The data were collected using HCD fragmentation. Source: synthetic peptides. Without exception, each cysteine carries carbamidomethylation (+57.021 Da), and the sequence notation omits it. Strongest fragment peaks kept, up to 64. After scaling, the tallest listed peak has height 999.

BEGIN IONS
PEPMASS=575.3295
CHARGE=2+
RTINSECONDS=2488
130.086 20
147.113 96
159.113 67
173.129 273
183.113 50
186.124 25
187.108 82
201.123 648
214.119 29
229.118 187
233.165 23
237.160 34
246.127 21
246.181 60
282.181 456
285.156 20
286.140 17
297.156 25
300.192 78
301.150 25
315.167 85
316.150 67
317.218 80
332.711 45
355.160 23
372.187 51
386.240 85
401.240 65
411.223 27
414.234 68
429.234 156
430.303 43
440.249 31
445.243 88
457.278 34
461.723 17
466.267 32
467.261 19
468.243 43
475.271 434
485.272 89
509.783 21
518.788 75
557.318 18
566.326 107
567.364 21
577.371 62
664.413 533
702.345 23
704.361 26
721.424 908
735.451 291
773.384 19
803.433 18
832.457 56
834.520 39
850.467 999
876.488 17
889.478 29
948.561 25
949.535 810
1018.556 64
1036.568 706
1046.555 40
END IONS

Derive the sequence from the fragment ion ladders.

Taking the precursor at m/z 575.3295 with its charge of 2+, we get a neutral mass of 1148.644 Da.

y ladder from the C-terminus, baseline water + proton = 19.018:
y1 147.113: +128.095 = K
y2 246.181: +99.068 = V
y3 317.218: +71.037 = A
y4 430.303: +113.085 = L/I
y5 577.371: +147.068 = F
y7 721.424: +144.053 = tentatively G + S, order unknown
y8 850.467: +129.043 = E
y9 949.535: +99.068 = V
y10 1036.568: +87.033 = S
From: last y ion; to: whole peptide (MH+); difference: 113.08 = L/I

For the b series, read from the N-terminus and start from a proton (1.007):
b2 201.123: +200.116 = tentatively L/I + S, or T + V, order unknown
b3 300.192: +99.069 = V
b4 429.234: +129.042 = E

Result: LSVE<gap 144.053>FLAVK, incomplete where a mass is shown. I and L are not distinguished.

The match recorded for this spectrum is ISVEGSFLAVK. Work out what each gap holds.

144.053: GS, 144.053 by calculation
Whole peptide: calculated 1148.644 Da, measured 1148.644.

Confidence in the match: 0.99
Marked peaks: 850.467: y8 | 721.424: y7 | 949.535: y9 | 1036.568: y10 | 201.123: b2 | 282.181: b3-18 | 475.271: y9(2+) | 173.129: a2 | 229.118: int. VE | 429.234: b4 | 566.326: precursor-18(2+) | 147.113: y1 | 187.108: int. SV | 317.218: y3 | 300.192: b3 | 518.788: y10(2+) | 159.113: int. SV-28 | 316.150: int. SVE | 401.240: a4 | 1018.556: y10-18 | 577.371: y5 | 246.181: y2 | 832.457: y8-18 | 183.113: b2-18 | 430.303: y4 | 468.243: b5-18 | 466.267: y9-18(2+) | 411.223: b4-18 | 702.345: b7-18 | 509.783: y10-18(2+) | 130.086: y1-17 | 286.140: int. VEG